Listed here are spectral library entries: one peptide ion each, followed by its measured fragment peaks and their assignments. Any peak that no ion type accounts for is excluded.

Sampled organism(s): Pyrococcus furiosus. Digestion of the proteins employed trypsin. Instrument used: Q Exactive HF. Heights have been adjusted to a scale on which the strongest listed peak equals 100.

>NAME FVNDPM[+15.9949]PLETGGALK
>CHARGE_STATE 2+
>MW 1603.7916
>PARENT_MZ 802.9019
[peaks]
120.081, 100 "imm. F"
219.149, 96 "a2+"
885.503, 85 "y9+"
245.096, 49 "internal-PM[+15.9949]"
247.144, 40 "b2+"
546.324, 21 "y6+"
1129.586, 17 "y11+"
129.103, 16 "y1-H2O+"
230.079, 14 "internal-ND"
445.272, 11 "y5+"
675.367, 10 "y7+"
130.086, 10 "y1-NH3+"
147.113, 9 "y1+"
Confidence: 99%

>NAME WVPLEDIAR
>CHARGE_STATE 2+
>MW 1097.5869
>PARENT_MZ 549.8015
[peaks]
813.447, 100 "y7+"
258.161, 71 "a2+"
183.149, 44 "internal-PL-CO"
603.311, 36 "y5+"
407.226, 34 "y7++"
359.242, 30 "y3+"
716.391, 22 "y6+"
159.092, 21 "imm. W"
175.119, 13 "y1+"
286.155, 9 "b2+"
455.218, 7 "internal-PLED"
474.270, 7 "y4+"
211.145, 6 "internal-PL"
Confidence: 99%

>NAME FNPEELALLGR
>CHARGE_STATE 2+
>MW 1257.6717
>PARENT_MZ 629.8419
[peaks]
120.081, 100 "imm. F"
997.563, 78 "y9+"
771.470, 56 "y7+"
227.101, 44 "internal-PE"
529.344, 43 "y5+"
642.435, 40 "y6+"
199.107, 38 "internal-PE-CO"
356.145, 36 "internal-PEE"
900.508, 31 "y8+"
458.306, 28 "y4+"
262.118, 26 "b2+"
499.285, 25 "y9++"
245.091, 22 "b2-NH3+"
175.119, 20 "y1+"
345.223, 9 "y3+"
232.140, 7 "y2+"
490.288, 6 "y9-H2O++"
234.123, 6 "a2+"
Confidence: 99%